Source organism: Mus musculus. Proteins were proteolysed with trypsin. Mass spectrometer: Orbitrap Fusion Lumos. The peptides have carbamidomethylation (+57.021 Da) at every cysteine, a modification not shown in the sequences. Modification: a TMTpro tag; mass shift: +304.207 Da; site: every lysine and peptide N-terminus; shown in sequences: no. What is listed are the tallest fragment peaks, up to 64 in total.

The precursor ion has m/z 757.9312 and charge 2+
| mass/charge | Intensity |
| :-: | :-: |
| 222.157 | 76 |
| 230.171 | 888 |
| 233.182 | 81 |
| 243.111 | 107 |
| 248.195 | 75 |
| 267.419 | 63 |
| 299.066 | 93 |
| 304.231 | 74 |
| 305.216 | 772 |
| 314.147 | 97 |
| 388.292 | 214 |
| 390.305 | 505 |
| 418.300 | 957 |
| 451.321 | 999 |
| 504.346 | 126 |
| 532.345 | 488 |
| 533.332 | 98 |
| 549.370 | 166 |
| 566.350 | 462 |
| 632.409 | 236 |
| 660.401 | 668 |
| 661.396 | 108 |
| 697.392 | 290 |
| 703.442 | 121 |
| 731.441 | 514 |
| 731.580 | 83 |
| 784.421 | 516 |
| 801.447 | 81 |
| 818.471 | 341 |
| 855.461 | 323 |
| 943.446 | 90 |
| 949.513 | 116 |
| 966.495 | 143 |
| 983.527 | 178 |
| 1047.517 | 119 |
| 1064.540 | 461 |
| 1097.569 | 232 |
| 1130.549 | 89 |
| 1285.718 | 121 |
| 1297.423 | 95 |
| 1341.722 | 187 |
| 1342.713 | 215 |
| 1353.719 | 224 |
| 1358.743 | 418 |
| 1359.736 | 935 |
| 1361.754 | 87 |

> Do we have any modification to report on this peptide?
No modification to report.

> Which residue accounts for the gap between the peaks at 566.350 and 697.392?
Difference 131.042, in line with methionine (M) (residue mass 131.040).

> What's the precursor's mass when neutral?
Applying (m/z − 1.00728) × 2 yields 1513.848 Da.

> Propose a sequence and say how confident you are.
1) LNQASMDK, 99%

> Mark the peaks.
451.32 y1
418.30 b1
305.22 cleaved tag
660.40 b3
784.42 y4
731.44 b4
390.31 a1
532.35 b2
566.35 y2
1064.54 b7
818.47 b5
855.46 y5
697.39 y3
632.41 a3
1097.57 y7
983.53 y6
966.50 y6-NH3
504.35 a2
703.44 a4
1047.52 b7-NH3
949.51 b6
243.11 int(NQ)
314.15 int(NQA)
801.45 b5-NH3

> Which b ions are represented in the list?
b1, b2, b3, b4, b5, b6 and b7.

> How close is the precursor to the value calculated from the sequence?
The calculated m/z equals 757.9283; accordingly, the error equals +3.9 ppm.

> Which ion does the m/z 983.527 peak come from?
The peak at m/z 983.527 belongs to y6, i.e. the last 6 residues (QASMDK), charge 1+.

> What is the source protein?
Protein OSCP1 (Oscp1, Q8BHW2), residues 82 to 89.